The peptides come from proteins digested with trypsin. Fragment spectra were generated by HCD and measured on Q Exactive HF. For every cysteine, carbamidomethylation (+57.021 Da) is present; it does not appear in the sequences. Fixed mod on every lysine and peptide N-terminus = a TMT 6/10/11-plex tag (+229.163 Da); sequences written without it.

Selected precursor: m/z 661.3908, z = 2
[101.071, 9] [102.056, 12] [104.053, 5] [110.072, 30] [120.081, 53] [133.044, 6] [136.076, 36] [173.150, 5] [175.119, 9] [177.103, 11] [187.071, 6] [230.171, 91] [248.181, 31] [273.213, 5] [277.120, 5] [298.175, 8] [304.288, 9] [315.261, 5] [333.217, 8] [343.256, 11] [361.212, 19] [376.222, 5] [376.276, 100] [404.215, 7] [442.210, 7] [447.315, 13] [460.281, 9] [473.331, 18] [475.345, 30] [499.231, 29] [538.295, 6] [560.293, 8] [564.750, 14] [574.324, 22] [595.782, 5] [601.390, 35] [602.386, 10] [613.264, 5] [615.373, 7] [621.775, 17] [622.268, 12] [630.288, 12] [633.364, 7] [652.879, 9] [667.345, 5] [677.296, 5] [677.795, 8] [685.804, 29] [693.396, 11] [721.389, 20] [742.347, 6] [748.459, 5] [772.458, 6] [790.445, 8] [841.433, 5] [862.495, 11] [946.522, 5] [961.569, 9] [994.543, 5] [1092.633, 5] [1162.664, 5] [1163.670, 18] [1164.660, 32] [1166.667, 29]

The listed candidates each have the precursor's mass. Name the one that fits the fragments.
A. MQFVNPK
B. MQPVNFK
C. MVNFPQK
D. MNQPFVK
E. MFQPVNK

Answer C: MVNFPQK. Matched b and y ions: 4 for A, 3 for B, 9 for C, 4 for D and 3 for E.

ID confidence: 98%
Assigned peaks:
| m/z | ion |
|---|---|
| 101.071 | immonium Q |
| 104.053 | immonium M |
| 120.081 | immonium F |
| 230.171 | cleaved tag |
| 333.217 | a1+ |
| 361.212 | b1+ |
| 376.276 | y1+ |
| 460.281 | b2+ |
| 574.324 | b3+ |
| 601.390 | y3+ |
| 652.879 | precursor-NH3++ |
| 693.396 | a4+ |
| 721.389 | b4+ |
| 748.459 | y4+ |
| 862.495 | y5+ |
| 961.569 | y6+ |